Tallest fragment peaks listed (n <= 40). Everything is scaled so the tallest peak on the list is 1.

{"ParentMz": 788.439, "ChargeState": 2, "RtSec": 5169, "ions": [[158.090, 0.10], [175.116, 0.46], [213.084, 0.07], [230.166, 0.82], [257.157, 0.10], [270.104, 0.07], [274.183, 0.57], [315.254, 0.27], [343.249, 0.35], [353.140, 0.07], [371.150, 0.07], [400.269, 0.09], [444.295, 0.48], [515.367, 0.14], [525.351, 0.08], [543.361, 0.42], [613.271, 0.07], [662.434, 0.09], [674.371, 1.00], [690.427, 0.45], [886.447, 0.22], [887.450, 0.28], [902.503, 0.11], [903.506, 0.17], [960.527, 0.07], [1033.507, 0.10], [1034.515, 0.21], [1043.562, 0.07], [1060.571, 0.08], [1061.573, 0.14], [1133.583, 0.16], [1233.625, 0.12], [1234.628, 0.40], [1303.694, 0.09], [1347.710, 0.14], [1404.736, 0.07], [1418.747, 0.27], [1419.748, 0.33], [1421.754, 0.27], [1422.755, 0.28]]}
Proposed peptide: [+229.1629]-LTVFPDGTLEVR (prob. 0.99)
Formula: C69[13C]4H119N16[15N]O21
Theoretical neutral mass: 1574.8871 Da
Share of listed intensity explained: 67%
Backbone bonds with an ion: 8 of 11
Organism: Mus musculus
Precursor neutral mass: 1574.863 Da
What each peak is:
  175.116 y1+
  274.183 y2+
  674.371 y6+
  886.447 y8+
  1033.507 y9+
  1233.625 y11+
  343.249 b1+
  444.295 b2+
  543.361 b3+
  690.427 b4+
  902.503 b6+
  1060.571 b8+
  158.090 y1-NH3+
  257.157 y2-NH3+
  525.351 b3-H2O+
  315.254 a1+
  515.367 a3+
  662.434 a4+
  213.084 int. PD
  270.104 int. PDG
  371.150 int. PDGT
  613.271 int. PDGTLE
  230.166 whole tag

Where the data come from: Organism of origin: Mus musculus. Conditions of this sample: run type: fraction series; material: striatum; mixed conditions: vehicle + L-dopa and sitagliptin + L-dopa; fraction: fraction 05. Digestion enzyme: trypsin. The spectra come from Orbitrap Exploris 240, and fragmentation was by HCD.